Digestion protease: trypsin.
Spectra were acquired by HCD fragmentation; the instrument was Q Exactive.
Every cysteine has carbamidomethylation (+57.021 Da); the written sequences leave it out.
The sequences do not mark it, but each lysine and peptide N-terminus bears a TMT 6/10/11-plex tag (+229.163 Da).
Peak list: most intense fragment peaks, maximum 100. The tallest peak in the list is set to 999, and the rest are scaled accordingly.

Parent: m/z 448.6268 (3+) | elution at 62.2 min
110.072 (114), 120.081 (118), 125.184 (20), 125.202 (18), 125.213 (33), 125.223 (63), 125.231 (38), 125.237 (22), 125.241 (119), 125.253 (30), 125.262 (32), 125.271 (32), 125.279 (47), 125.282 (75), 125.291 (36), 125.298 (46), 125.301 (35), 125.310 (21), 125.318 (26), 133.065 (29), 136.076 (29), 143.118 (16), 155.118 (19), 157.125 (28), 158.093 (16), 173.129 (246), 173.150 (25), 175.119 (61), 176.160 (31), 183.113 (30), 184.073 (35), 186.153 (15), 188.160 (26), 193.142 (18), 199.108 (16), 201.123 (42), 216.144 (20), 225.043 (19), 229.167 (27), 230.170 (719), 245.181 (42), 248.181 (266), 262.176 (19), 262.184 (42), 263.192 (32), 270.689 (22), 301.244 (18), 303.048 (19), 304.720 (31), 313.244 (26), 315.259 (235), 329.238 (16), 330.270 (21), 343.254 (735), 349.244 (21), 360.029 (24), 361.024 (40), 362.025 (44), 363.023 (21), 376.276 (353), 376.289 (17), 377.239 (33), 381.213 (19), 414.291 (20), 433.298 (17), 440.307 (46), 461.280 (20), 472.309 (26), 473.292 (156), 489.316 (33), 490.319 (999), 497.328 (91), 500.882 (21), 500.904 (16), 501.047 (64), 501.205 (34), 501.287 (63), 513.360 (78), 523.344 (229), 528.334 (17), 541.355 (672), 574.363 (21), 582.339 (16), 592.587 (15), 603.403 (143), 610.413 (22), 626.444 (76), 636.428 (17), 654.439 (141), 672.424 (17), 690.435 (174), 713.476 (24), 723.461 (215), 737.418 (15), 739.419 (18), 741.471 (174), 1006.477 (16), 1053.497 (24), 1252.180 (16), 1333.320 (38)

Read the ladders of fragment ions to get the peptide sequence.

The precursor ion at m/z 448.6268 carries charge 3+, so its neutral mass is 1342.859 Da.

y ions, from the C-terminus, starting at water plus a proton (19.018):
y1 376.276: +357.258 = K(+229.16)
y2 490.319: +114.043 = N
y3 603.403: +113.084 = L/I
y4 690.435: +87.032 = S
Intact peptide (MH+) less the final y ion: 653.43 = residues left unassigned

Series: b; read from: N-terminus; start: a proton (1.007):
b1 343.254: +342.247 = L/I with the terminal +229.16
b2 440.307: +97.053 = P
b3 541.355: +101.048 = T
b4 654.439: +113.084 = L/I
b5 741.471: +87.032 = S
Taking water and the last b ion from MH+ leaves 584.38 = residues left unassigned

This spectrum was matched to IPTISINK, which has a computed mass of 1342.859 Da. These steps cannot tell L from I.

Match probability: 99%
Labelled peaks:
internal IS-CO	173.13
internal IS-H2O	183.11
internal PT	199.11
internal IS	201.12
intact tag	230.17
a1	315.26
b1	343.25
y1	376.28
b2	440.31
y2-H2O	472.31
y2-NH3	473.29
y2	490.32
a3	513.36
b3-H2O	523.34
b3	541.36
y3	603.40
a4	626.44
b4-H2O	636.43
b4	654.44
y4-H2O	672.42
y4	690.44
a5	713.48
b5-H2O	723.46
b5	741.47